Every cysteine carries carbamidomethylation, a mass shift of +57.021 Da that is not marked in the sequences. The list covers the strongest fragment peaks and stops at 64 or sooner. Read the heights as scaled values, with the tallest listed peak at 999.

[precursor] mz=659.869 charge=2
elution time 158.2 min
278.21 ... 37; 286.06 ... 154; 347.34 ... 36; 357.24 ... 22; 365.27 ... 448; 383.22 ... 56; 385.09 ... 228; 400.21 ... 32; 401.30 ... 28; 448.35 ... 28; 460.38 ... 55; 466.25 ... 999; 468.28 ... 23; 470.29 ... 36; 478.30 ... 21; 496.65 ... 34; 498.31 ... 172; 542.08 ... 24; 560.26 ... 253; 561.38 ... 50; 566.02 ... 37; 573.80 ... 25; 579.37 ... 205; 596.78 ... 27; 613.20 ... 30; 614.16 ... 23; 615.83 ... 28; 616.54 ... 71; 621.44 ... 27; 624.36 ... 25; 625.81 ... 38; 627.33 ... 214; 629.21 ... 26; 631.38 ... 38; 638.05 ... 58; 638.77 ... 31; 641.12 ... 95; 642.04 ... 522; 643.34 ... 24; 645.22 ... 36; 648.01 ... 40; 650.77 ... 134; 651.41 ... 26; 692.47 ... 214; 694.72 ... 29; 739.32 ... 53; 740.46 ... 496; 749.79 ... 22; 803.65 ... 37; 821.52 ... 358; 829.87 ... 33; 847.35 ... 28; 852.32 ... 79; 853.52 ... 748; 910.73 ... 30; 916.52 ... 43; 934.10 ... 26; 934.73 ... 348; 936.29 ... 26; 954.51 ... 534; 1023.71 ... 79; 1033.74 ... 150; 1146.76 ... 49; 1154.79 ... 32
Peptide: [Carbamyl]-EIVLEILTSMK
Est. probability: 0.90
Elemental formula: C58H103N13O19S
Explained intensity: 71%
Bond coverage: 9 of 10
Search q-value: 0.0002
Taxon: Bacillus subtilis
Precursor neutral mass: 1317.723 Da
Order not fixed by the main ion series: M10-K11
Matched peaks:
278.21 ... 37 y2+; 286.06 ... 154 b2+; 347.34 ... 36 ?; 357.24 ... 22 a3+; 365.27 ... 448 y3+; 383.22 ... 56 ?; 385.09 ... 228 b3+; 400.21 ... 32 ?; 401.30 ... 28 ?; 448.35 ... 28 y4-H2O+; 460.38 ... 55 ?; 466.25 ... 999 y4+; 468.28 ... 23 ?; 470.29 ... 36 a4+; 478.30 ... 21 ?; 496.65 ... 34 ?; 498.31 ... 172 b4+; 542.08 ... 24 ?; 560.26 ... 253 ?; 561.38 ... 50 ?; 566.02 ... 37 ?; 573.80 ... 25 ?; 579.37 ... 205 y5+; 596.78 ... 27 ?; 613.20 ... 30 ?; 614.16 ... 23 ?; 615.83 ... 28 ?; 616.54 ... 71 ?; 621.44 ... 27 ?; 624.36 ... 25 ?; 625.81 ... 38 ?; 627.33 ... 214 b5+; 629.21 ... 26 ?; 631.38 ... 38 ?; 638.05 ... 58 ?; 638.77 ... 31 ?; 641.12 ... 95 ?; 642.04 ... 522 ?; 643.34 ... 24 ?; 645.22 ... 36 ?; 648.01 ... 40 ?; 650.77 ... 134 precursor-H2O++; 651.41 ... 26 ?; 692.47 ... 214 y6+; 694.72 ... 29 ?; 739.32 ... 53 ?; 740.46 ... 496 b6+; 749.79 ... 22 ?; 803.65 ... 37 ?; 821.52 ... 358 y7+; 829.87 ... 33 ?; 847.35 ... 28 ?; 852.32 ... 79 ?; 853.52 ... 748 b7+; 910.73 ... 30 ?; 916.52 ... 43 y8-H2O+; 934.10 ... 26 ?; 934.73 ... 348 y8+; 936.29 ... 26 ?; 954.51 ... 534 b8+; 1023.71 ... 79 ?; 1033.74 ... 150 y9+; 1146.76 ... 49 y10+; 1154.79 ... 32 ?

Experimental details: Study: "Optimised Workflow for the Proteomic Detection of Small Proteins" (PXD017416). Sample origin: Bacillus subtilis subsp. subtilis str. 168. Cells sonicated; optional small-protein enrichment on 8.5 nm pore styrene-divinylbenzene resin; TCEP/iodoacetamide; digestion with trypsin, Lys-C or Arg-C (RapiGest in main experiment); C18 tips; nanoLC C18 20 cm; top20 CID on Orbitrap Elite or top10 HCD on Q Exactive. Sample conditions: strain: 168 trp+; material: cells; extract: Lys-C digest; method: LTQ Orbitrap Elite, CID. Peptides were produced with trypsin as the protease. The spectra were recorded with CID fragmentation. The fragment scans are low resolution (about ±0.5 m/z).